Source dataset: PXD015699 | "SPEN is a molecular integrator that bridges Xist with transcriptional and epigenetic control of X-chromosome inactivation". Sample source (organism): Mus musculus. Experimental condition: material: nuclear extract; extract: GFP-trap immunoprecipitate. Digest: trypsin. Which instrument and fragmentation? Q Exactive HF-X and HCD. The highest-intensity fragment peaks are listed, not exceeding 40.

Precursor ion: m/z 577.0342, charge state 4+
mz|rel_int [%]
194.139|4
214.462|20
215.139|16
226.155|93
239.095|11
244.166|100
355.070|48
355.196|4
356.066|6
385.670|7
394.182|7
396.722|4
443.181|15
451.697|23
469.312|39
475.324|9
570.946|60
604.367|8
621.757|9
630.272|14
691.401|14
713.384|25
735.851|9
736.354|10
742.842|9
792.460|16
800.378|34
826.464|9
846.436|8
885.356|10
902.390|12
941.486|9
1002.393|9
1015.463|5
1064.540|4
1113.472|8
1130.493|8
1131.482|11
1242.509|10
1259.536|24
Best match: IEKDEKNDDGPSGQTSESLKK
Match confidence: high
Modified residues: none
Chemical formula: C94H157N27O40
Mass error: -0.2 ppm
Explained intensity: 10%
Bonds covered: 5 of 20
Order not fixed by the main ion series: I1-P11, S12-Q14, S18-K21
Fragment assignments:
y4+ 475.324
y5+ 604.367
y6+ 691.401
y7+ 792.460
y7++ 396.722
y10+ 1064.540
a2+ 215.139
Looks chimeric with: KEEREDDIDEPKPK (3+), giving y2+ 244.166, y4+ 469.312, y6+ 713.384, y7+ 826.464, b7+ 902.390, b8+ 1015.463, b9+ 1130.493, b10+ 1259.536